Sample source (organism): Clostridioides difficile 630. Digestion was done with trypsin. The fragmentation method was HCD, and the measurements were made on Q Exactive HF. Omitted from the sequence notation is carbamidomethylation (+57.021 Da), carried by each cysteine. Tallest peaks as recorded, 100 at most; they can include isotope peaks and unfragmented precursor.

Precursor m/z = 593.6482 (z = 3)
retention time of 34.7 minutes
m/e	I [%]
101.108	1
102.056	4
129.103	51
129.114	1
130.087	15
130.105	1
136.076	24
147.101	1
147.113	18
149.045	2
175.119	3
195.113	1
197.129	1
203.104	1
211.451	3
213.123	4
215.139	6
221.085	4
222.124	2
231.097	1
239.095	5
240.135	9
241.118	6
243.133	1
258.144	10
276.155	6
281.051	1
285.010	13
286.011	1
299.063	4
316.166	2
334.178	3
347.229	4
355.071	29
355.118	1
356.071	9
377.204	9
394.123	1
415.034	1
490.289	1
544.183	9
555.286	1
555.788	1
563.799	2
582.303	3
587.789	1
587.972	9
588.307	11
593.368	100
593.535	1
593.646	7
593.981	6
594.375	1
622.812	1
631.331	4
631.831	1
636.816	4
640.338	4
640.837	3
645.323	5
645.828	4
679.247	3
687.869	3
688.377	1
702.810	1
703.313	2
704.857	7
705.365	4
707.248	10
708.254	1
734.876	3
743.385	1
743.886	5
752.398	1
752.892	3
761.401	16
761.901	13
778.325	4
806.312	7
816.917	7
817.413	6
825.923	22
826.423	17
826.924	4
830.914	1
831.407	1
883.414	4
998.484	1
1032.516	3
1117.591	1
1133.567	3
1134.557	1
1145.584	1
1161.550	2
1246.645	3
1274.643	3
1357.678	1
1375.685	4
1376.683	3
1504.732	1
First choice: KEIENIRENYLTEK
P(correct): 0.99
Modified residues: none
Calculated mass: 1777.9210 Da
Matched intensity: 54%
Backbone bonds with an ion: 9 of 13
Protein match: Peptidase, M16 family (CD630_13200, Q18BI7)
Protein positions: 318-331
Organism: Clostridioides difficile
Residues the ladder does not order: N5-N9
Matched peaks: y1-H2O = 129.103 | immonium Y = 136.076 | y13++ = 825.923 | y1 = 147.113 | y13++ isotope = 826.423 | y12++ = 761.401 | y1-NH3 = 130.087 | y12++ isotope = 761.901 | prec-NH3+++ isotope = 588.307 | b2 = 258.144 | prec-NH3+++ = 587.972 | y3 = 377.204 | b2-H2O = 240.135 | y11++ = 704.857 | prec+++ = 593.646 | b13++ = 816.917 | b13++ isotope = 817.413 | y2 = 276.155 | int(LT) = 215.139 | b2-NH3 = 241.118 | prec+++ isotope = 593.981 | b10++ = 645.323 | b12-NH3++ = 743.886 | b10-NH3++ = 636.816 | b10++ isotope = 645.828 | y10++ = 640.338 | immonium E = 102.056 | y10-H2O++ = 631.331 | y13++ 2nd isotope = 826.924 | y11++ isotope = 705.365 | y12-NH3++ = 752.892 | y10++ isotope = 640.837 | b9++ = 563.799 | int(LT-H2O) = 197.129 | y4 = 490.289 | b9-NH3++ = 555.286 | a1 = 101.108 | b12-H2O++ = 743.385 | int(EI) = 243.133 | y10-H2O++ isotope = 631.831 | int(TE-CO) = 203.104 | b12++ = 752.398 | y1-H2O isotope = 130.105 | int(TE) = 231.097 | b9-NH3++ isotope = 555.788 | immonium R = 129.114